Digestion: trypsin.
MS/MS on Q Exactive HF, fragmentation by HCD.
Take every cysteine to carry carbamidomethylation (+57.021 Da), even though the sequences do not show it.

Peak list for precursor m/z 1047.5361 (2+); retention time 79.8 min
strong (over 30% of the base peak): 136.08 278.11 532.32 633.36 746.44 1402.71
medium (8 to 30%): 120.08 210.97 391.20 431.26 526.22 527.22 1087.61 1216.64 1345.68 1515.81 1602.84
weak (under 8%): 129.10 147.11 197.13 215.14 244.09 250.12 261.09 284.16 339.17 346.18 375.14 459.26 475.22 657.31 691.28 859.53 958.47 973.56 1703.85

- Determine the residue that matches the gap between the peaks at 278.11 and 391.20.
  A gap of 113.09 fits leucine or isoleucine (L/I), residue mass 113.08.

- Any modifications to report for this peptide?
  No, nothing to report.

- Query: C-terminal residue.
  K, that is, lysine.

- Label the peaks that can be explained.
  147.11 = y1, 431.26 = y4, 532.32 = y5, 633.36 = y6, 746.44 = y7, 859.53 = y8, 973.56 = y9, 1087.61 = y10, 1216.64 = y11, 1345.68 = y12, 1402.71 = y13, 1515.81 = y14, 1602.84 = y15, 1703.85 = y16, 278.11 = b2, 391.20 = b3, 129.10 = y1-H2O, 261.09 = b2-NH3, 475.22 = b4-NH3, 250.12 = a2, 197.13 = internal LT-H2O, 215.14 = internal LT, 244.09 = internal EN, 136.08 = imm(Y)

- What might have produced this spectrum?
  1) YNLTSLGEENNILTTGNLK [near certain, 99%]

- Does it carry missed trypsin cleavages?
  Count: 0.